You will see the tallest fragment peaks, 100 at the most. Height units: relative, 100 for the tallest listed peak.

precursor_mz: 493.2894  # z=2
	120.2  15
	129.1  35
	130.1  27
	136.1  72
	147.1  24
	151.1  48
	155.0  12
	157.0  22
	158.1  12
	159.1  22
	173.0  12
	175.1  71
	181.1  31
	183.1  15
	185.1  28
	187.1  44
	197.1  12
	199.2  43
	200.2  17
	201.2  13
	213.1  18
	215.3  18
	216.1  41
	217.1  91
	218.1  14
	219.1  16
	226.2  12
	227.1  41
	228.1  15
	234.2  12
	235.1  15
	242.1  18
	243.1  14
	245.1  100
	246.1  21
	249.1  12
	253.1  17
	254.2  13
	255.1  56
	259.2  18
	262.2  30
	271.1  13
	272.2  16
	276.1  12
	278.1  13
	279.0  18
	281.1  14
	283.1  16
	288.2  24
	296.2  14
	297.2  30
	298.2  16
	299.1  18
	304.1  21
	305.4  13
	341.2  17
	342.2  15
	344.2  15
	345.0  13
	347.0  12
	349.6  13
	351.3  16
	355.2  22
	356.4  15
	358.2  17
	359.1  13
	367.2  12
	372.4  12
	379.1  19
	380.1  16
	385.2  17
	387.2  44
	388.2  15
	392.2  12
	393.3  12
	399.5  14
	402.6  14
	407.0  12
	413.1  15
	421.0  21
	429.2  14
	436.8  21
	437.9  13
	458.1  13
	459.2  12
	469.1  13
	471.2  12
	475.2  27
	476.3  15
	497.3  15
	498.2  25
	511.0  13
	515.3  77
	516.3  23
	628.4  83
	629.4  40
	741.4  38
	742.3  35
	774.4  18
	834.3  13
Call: DELLQVLR (0.90); [Acetyl]-SEKKINPK (0.05)
Mods: none | Elemental formula: C43H76N12O14 | Theoretical neutral mass: 984.5604 Da | Bonds covered: 6 of 7 | Neutral mass: 984.564 Da
Labelled peaks for the leading candidate:
ion	m/z
y1-H2O	157.0
y1	175.1
a2	217.1
b2	245.1
y2-NH3	271.1
y2	288.2
b3	358.2
y3	387.2
y3 isotope	388.2
b4	471.2
y4	515.3
y4 isotope	516.3
y5	628.4
y5 isotope	629.4
y6	741.4

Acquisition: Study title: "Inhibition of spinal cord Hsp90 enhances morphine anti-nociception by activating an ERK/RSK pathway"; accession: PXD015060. The sample is from Mus musculus. Sample conditions: material: spinal cord lysate; extract: SDS-PAGE gel slice, in-gel trypsin digest. The instrument in this experiment was Orbitrap Fusion Lumos. Fragment m/z values are accurate only to about 0.5.